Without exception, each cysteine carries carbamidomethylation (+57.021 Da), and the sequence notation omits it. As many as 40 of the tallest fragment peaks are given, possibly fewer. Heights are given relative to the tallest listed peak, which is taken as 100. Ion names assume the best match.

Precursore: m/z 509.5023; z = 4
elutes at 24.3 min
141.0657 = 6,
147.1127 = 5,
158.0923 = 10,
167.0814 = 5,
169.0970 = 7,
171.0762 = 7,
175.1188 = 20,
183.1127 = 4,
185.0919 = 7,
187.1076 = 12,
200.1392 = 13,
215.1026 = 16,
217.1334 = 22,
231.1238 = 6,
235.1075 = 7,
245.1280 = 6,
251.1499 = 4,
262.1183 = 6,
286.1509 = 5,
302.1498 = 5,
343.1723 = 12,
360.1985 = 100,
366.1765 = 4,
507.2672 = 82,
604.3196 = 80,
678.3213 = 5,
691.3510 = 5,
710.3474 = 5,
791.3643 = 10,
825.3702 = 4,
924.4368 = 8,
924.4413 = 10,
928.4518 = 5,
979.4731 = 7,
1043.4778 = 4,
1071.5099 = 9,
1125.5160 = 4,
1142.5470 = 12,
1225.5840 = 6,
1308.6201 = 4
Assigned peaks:
175.12: y1
360.20: y4
507.27: y5
604.32: y6
691.35: y7
215.10: b2
924.44: b8
1071.51: b9
1142.55: b10
158.09: y1-NH3
286.15: y3-NH3
343.17: y4-NH3
678.32: b6-H2O
1125.52: b10-NH3
1225.58: b11-H2O
187.11: a2
167.08: int SP-H2O
185.09: int SP
217.13: int PF-CO
245.13: int PF
251.15: int HI
262.12: int FGG
302.15: int PFG
366.18: int HID
Rank 1: VDSEKHIDFATTSPFGGAR [firm, 99%]
Modifications: none
Molecular formula: C89H135N25O30
Calculated mass: 2033.9807 Da
Precursor error: -0.3 ppm
Explained intensity: 82%
Backbone bonds with an ion: 9 of 18
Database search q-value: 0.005
Protein match: 40S ribosomal protein S9, putative (PF3D7_0520000, Q8I3R0)
Order not shown by the fragments: V1-D2, S3-D8, G16-A18

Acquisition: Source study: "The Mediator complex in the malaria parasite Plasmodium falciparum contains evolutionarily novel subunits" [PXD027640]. Taxonomy: Plasmodium falciparum 3D7. Sample conditions: strain: 3D7; genotype: PfMed31 HA-tagged; treatment: bait: PfMed31-HA. For digestion, trypsin was used. Acquired on Q Exactive.